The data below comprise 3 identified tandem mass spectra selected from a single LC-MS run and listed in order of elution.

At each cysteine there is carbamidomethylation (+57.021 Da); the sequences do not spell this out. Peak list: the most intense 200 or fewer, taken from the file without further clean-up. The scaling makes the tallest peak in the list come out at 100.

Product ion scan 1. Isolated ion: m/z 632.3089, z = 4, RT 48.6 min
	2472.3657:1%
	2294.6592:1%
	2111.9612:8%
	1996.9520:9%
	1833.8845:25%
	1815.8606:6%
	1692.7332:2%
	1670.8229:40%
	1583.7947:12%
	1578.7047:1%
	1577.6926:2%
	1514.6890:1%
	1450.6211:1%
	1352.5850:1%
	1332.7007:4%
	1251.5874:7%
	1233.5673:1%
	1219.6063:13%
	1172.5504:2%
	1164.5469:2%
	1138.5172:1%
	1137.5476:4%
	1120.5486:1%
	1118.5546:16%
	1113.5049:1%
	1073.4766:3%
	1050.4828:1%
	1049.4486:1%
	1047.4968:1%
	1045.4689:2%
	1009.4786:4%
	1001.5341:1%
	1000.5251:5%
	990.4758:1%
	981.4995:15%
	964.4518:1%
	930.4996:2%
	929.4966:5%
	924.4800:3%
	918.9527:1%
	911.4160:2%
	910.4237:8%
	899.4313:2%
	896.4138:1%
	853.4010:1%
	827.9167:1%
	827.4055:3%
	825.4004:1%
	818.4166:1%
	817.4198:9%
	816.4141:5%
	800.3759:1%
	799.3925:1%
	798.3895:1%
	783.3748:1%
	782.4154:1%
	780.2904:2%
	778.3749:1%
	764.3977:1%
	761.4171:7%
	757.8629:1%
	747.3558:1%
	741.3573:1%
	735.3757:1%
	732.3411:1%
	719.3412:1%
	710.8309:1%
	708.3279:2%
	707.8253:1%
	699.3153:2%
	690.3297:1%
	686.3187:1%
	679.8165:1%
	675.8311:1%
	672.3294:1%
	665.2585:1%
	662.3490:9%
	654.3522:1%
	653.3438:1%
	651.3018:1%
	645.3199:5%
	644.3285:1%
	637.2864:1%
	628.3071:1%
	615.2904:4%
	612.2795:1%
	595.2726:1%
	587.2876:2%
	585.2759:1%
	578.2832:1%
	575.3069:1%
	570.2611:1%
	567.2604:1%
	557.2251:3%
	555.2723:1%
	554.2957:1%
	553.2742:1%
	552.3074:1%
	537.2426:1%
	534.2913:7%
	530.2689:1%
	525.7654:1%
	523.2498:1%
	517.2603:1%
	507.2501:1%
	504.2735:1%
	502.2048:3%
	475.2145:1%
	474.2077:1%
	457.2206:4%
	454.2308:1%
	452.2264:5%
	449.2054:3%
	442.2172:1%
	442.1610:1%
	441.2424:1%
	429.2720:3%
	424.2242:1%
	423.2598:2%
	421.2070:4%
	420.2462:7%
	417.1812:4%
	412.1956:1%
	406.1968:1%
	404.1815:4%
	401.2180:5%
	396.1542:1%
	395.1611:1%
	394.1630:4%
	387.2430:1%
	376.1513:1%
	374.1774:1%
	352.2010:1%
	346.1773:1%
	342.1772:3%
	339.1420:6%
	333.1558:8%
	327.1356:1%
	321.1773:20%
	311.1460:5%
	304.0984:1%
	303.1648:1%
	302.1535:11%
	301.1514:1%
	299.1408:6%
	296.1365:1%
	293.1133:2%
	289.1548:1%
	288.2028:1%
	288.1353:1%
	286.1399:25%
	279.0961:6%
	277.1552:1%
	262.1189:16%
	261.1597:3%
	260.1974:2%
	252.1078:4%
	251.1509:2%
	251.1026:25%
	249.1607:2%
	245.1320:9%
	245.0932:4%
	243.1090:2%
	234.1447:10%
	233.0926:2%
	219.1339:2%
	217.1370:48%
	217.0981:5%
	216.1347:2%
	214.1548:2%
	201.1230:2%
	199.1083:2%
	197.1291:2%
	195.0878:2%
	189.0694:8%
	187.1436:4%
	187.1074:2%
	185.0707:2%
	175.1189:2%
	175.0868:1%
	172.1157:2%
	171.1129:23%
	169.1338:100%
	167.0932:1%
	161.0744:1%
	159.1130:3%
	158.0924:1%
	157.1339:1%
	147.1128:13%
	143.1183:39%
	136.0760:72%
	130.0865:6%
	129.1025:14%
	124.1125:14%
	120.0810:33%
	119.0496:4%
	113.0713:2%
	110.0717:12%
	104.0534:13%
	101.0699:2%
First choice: LMGLDYYSGGHLTHGYVQNVSSK
Match probability: 99%
Cleavages seen: 19 of 22
Precursor neutral mass: 2525.206 Da
Annotated peaks: immonium Q 101.0699, immonium M 104.0534, immonium H 110.0717, y(1)-H2O 129.1025, y(1)-NH3 130.0865, immonium Y 136.0760, internal GL-CO 143.1183, y(1) 147.1128, internal VS-CO 159.1130, internal MG-CO 161.0744, internal GH-CO 167.0932, internal GL 171.1129, internal GL M+1 172.1157, internal VS 187.1074, internal MG 189.0694, internal GH 195.0878, y(2)-H2O 216.1347, a(2) 217.1370, internal YS-H2O 233.0926, y(2) 234.1447, internal QN 243.1090, b(2) 245.1320, internal YS 251.1026, internal HL 251.1509, internal GGH 252.1078, internal DY 279.0961, internal GLD 286.1399, internal THG 296.1365, internal YY-CO 299.1408, internal NVS 301.1514, b(3) 302.1535, y(3)-H2O 303.1648, y(3) 321.1773, internal YY 327.1356, internal SGGH 339.1420, internal VQN 342.1772, internal HLT 352.2010, internal MGLD 417.1812, y(4) 420.2462, internal VQNV 441.2424, internal DYY 442.1610, internal GLDY 449.2054, y(8)-NH3++ 454.2308, internal HGYV 457.2206, y(5)-NH3 517.2603, b(5) 530.2689, y(5) 534.2913, y(6)-NH3 645.3199, y(6) 662.3490, y(13)++ 735.3757, y(7) 761.4171, y(16)-NH3++ 827.4055, y(8) 924.4800, y(9) 981.4995, y(18)-NH3++ 990.4758, b(19)-NH3++ 1045.4689, y(19)-H2O++ 1047.4968, y(10) 1118.5546, b(21)-NH3++ 1138.5172, y(11) 1219.6063, y(12) 1332.7007, y(15) 1583.7947, y(16) 1670.8229, y(17) 1833.8845, y(18) 1996.9520

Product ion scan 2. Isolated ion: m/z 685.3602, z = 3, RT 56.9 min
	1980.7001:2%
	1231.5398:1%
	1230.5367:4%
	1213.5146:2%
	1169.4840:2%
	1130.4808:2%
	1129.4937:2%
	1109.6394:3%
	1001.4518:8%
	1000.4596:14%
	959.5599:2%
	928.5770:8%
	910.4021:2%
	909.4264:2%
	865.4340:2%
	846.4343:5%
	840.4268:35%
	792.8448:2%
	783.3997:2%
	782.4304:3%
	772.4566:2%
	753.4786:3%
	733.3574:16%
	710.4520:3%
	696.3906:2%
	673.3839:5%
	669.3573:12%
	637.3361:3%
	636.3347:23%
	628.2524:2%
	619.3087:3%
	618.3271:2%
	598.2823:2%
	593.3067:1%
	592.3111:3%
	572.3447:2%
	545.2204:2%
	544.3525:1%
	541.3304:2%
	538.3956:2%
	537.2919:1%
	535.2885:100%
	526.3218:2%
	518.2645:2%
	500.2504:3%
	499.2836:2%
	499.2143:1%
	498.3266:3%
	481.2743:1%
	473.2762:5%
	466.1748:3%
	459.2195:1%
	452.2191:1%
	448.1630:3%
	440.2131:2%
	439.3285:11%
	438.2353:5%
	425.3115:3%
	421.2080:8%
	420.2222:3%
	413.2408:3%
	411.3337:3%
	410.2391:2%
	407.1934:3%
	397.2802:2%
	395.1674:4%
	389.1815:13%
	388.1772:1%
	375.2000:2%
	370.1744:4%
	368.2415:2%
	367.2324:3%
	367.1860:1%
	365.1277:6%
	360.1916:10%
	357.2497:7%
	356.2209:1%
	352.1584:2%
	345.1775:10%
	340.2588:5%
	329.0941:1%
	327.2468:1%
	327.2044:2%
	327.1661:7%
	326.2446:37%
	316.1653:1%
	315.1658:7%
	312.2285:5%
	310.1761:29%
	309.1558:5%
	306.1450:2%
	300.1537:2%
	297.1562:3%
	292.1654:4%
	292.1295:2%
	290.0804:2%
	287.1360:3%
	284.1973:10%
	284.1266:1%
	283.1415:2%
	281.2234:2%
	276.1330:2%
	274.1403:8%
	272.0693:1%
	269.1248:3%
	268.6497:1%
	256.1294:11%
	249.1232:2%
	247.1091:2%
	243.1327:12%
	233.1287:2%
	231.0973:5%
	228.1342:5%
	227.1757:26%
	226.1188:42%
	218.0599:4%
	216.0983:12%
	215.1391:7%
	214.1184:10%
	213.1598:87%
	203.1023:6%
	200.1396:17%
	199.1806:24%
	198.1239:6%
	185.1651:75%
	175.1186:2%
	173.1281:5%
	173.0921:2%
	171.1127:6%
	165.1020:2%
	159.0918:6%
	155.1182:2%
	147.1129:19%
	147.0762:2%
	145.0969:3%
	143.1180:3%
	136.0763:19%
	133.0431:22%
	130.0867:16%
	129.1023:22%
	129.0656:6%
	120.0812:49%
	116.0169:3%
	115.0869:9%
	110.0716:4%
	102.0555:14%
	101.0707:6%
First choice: VLLIVNTATECGFTPQYK
Match probability: 99%
Cleavages seen: 14 of 17
Precursor neutral mass: 2053.059 Da
Annotated peaks: immonium Q 101.0707, immonium E 102.0555, immonium F 120.0812, y(1)-H2O 129.1023, y(1)-NH3 130.0867, immonium C(cam) 133.0431, immonium Y 136.0763, internal TA-CO 145.0969, y(2)-NH3++ 147.0762, y(1) 147.1129, internal TA 173.0921, a(2) 185.1651, internal PQ-CO 198.1239, internal LL-CO 199.1806, internal TE-CO 203.1023, b(2) 213.1598, internal VN 214.1184, internal NT 216.0983, internal CG 218.0599, internal PQ 226.1188, internal LL 227.1757, internal TE 231.0973, internal FT 249.1232, internal TAT-H2O 256.1294, internal NTA-H2O 269.1248, internal EC-H2O 272.0693, internal TAT 274.1403, internal NTA 287.1360, internal EC 290.0804, internal QY 292.1295, y(2)-H2O 292.1654, internal VNT-H2O 297.1562, internal GFT 306.1450, internal TPQ-H2O 309.1558, y(2) 310.1761, internal VNT 315.1658, b(3) 326.2446, internal TPQ 327.1661, internal IVN 327.2044, b(3) M+1 327.2468, internal LLI 340.2588, internal CGF 365.1277, internal PQY 389.1815, a(4) 411.3337, y(3)-H2O 420.2222, y(3)-NH3 421.2080, y(3) 438.2353, b(4) 439.3285, internal CGFT 466.1748, y(4)-NH3 518.2645, y(4) 535.2885, b(5) 538.3956, y(5)-H2O 618.3271, y(5)-NH3 619.3087, y(5) 636.3347, y(5) M+1 637.3361, y(6) 783.3997, y(7) 840.4268, y(8) 1000.4596, y(9) 1129.4937, y(10)-NH3 1213.5146, y(10) 1230.5367, y(10) M+1 1231.5398

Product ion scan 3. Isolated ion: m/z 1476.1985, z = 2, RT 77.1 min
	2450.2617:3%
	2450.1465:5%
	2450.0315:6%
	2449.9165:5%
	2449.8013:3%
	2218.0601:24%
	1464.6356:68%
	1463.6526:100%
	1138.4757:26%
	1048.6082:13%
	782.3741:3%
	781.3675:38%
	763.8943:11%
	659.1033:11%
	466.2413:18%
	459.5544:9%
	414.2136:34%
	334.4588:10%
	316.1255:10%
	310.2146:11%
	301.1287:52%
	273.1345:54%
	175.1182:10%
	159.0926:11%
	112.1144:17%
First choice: NWIASYPIVSIEDPLDQNDWEGYAR
Match probability: 90%
Cleavages seen: 7 of 24
Precursor neutral mass: 2950.382 Da
Annotated peaks: immonium W 159.0926, y(1) 175.1182, a(2) 273.1345, b(2) 301.1287, internal PIV 310.2146, b(3) 414.2136, y(4) 466.2413, y(6) 781.3675, y(6) M+1 782.3741, y(9) 1138.4757, y(12) 1463.6526, y(21)-NH3 2450.1465

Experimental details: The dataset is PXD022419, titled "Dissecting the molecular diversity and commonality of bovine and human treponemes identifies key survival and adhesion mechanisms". Comparative genomics of bovine digital dermatitis treponemes, human treponemes and a bovine gastrointestinal treponeme, supported by shotgun proteomics of the sequenced strains grown in routine culture. Proteomes were used to confirm expression of genes unique to bovine strains, such as the phosphate utilisation cluster and the mannuronic acid sugar pathway. Conditions of this sample: organism: Treponema pedis; material: cell pellet. The protein sample was treated with trypsin for digestion. Data acquired on Q Exactive.